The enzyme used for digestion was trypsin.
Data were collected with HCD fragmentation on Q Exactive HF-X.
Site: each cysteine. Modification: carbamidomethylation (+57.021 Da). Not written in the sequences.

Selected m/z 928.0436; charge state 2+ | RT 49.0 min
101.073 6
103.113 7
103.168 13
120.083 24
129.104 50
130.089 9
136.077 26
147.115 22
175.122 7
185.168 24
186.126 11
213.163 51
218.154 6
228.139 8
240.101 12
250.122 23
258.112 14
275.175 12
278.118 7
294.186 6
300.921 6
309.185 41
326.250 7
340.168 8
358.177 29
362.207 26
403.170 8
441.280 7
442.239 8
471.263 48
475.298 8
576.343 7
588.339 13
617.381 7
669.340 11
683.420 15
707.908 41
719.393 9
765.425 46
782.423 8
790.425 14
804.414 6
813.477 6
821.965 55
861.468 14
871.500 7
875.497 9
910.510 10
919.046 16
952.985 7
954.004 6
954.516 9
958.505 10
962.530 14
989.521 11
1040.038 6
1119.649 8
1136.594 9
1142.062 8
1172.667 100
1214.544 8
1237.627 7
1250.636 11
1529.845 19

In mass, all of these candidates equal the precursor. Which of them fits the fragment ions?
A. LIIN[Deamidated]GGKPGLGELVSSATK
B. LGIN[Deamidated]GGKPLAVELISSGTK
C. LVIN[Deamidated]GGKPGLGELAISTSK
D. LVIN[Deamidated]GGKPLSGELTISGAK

D fits best.

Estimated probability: 99%
Ion assignments:
1172.667,y12
821.965,y17^2
213.163,b2
129.104,y1-H2O
765.425,y16^2
707.908,y15^2
358.177,int. N[Deamidated]GGK
362.207,y4
185.168,a2
147.115,y1
1529.845,y16
919.046,prec-H2O^2
683.420,b7
962.530,y10
275.175,y3
186.126,int. GK
130.089,y1-NH3
875.497,y9
475.298,y5
326.250,b3
871.500,y18^2
576.343,y6
441.280,b4
218.154,y2